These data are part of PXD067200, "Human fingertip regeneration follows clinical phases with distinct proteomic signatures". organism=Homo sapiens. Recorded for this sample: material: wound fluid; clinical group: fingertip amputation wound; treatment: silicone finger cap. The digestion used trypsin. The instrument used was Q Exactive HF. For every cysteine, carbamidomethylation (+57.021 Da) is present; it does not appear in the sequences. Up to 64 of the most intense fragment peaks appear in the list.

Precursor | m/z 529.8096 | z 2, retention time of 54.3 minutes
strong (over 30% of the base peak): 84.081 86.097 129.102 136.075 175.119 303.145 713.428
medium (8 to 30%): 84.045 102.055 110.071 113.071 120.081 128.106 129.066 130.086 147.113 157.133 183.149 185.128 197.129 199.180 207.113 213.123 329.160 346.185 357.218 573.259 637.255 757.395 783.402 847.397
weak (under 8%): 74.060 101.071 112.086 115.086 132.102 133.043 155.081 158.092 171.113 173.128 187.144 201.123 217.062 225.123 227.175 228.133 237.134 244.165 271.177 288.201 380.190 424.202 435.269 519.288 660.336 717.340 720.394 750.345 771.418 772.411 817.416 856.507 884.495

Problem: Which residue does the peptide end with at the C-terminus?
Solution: Arginine, R.

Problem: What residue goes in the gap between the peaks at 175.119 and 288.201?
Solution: A gap of 113.082 fits leucine or isoleucine (L/I), residue mass 113.084.

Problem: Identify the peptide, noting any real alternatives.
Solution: (+26)-YRPGTVALR, probability 85%

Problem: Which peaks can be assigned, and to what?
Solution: 86.097 = L/I immonium, 713.428 = y7, 136.075 = Y immonium, 175.119 = y1, 329.160 = b2-NH3, 346.185 = b2, 357.218 = y7^2, 435.269 = y8^2, 884.495 = b8, 771.418 = b7, 271.177 = y2-NH3, 856.507 = a8, 158.092 = y1-NH3, 288.201 = y2, 74.060 = T immonium, 112.086 = R-NH3 immonium

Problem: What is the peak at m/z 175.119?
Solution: m/z 175.119: y1, the last residue (R), charge 1+.

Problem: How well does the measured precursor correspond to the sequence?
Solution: The m/z calculates to 529.8089, so the error is +1.3 ppm.

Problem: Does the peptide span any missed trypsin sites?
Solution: The peptide contains none.

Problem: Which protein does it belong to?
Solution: Histone H3.3 (H3-3A, P84243), residues 42 to 50; it is shared, with other genes numbering 5.